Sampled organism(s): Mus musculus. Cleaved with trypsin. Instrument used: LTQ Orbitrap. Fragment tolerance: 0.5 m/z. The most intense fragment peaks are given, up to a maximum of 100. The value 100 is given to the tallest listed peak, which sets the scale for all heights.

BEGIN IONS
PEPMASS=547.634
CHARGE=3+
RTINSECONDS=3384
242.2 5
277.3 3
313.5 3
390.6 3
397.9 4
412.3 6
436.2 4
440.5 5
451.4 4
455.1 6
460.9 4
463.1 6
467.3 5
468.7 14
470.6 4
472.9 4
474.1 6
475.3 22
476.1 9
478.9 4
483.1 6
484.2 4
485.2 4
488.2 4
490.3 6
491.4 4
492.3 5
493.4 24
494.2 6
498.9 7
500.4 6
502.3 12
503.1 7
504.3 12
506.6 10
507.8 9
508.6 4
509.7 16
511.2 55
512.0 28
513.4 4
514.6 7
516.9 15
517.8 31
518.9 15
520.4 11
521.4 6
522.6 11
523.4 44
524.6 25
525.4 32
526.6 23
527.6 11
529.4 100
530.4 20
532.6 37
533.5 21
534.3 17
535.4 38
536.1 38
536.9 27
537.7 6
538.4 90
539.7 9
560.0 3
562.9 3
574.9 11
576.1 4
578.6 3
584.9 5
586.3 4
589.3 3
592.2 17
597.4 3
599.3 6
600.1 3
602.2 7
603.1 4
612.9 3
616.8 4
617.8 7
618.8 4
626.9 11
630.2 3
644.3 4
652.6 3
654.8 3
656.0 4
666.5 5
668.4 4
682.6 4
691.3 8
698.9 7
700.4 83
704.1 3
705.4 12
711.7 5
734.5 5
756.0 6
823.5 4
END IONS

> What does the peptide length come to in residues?
The peptide is 15 residues long.

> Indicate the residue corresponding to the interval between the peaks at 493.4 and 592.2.
The match is valine (V): gap 98.8, residue mass 99.1.

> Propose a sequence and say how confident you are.
LQM(+15.99)EAPHIIVGTPGR(+6.02), probability 98%

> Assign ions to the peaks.
y4 436.2; y5 493.4; y6 592.2; y7 705.4; y12^2+ 626.9; y13^2+ 700.4; b8^2+ 468.7; b9^2+ 525.4; b10^2+ 574.9; y5-H2O 475.3; y5-H2O isotope 476.1; y5 isotope 494.2

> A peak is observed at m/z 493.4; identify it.
m/z 493.4: y5, the last 5 residues (GTPGR), charge 1+.

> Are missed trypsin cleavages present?
Missed sites: 0.

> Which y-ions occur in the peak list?
y4, y5, y6, y7, y12 and y13.

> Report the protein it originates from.
Eukaryotic initiation factor 4A-I (Eif4a1, P60843), residues 147 to 161.